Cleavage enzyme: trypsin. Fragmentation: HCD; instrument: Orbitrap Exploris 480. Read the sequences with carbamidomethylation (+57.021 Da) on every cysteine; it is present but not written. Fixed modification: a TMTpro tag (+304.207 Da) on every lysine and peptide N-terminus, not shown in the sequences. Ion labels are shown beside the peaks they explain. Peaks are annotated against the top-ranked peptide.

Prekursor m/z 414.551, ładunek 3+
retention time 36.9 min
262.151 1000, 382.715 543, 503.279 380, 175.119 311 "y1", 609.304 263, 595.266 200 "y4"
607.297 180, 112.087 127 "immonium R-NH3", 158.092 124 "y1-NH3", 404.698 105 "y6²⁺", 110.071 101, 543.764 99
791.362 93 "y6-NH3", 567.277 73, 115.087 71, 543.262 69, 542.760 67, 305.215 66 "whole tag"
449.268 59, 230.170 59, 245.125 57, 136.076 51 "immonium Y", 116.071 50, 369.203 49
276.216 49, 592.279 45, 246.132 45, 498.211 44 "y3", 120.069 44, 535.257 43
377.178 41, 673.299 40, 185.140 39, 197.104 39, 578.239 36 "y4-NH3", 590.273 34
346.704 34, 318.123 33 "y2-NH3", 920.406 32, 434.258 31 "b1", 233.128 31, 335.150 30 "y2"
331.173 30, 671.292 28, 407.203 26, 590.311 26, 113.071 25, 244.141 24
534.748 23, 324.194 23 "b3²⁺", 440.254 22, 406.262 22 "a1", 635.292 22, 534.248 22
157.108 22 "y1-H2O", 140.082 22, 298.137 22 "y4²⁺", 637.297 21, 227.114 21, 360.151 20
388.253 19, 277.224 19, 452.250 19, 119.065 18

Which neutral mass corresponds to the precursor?
Neutral mass = 3 × (m/z − 1.00728) = 1240.631 Da.

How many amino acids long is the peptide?
Residue count: 7.

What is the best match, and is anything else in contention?
EGRPYCR
ID confidence: 99%

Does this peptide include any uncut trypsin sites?
None were missed.

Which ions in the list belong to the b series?
b1 and b3.